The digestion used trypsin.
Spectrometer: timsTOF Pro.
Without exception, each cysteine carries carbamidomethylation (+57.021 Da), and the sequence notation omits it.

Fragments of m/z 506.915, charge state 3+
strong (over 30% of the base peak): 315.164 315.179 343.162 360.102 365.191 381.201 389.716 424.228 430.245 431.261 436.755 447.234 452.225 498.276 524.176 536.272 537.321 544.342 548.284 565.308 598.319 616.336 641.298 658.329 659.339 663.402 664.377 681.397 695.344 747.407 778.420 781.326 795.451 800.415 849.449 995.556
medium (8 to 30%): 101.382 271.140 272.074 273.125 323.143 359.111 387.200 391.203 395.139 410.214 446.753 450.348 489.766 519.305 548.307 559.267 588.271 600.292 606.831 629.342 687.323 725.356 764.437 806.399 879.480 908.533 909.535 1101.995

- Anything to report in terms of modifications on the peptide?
  Negative.

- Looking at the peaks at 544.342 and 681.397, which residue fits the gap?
  It works out to 137.055, which fits histidine (H) (residue mass 137.059).

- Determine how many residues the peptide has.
  13 amino acid residues.

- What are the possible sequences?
  ECSFSLNHLVQGK
Probability: 99%

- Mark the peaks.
  544.342 y5 | 681.397 y6 | 452.225 int. SLNH | 664.377 y6-NH3 | 795.451 y7 | 431.261 y4 | 365.191 int. LNH | 995.556 y9 | 778.420 y7-NH3 | 315.164 y3-NH3 | 389.716 y7-NH3++ | 695.344 y12++ | 524.176 b4 | 498.276 y9++ | 489.766 y9-NH3++ | 395.139 int. CSF | 606.831 y11-NH3++ | 272.074 b2-H2O | 908.533 y8 | 909.535 y8 isotope

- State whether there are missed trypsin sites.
  Missed sites: 0.

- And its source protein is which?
  Sialic acid-binding Ig-like lectin 12 (A0A8C2FWS1, Cyprinus carpio), residues 90 to 102; the same sequence is also encoded elsewhere (other genes: 8).

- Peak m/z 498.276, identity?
  The identity of the m/z 498.276 peak is y9++: the last 9 residues (SLNHLVQGK), charge 2+.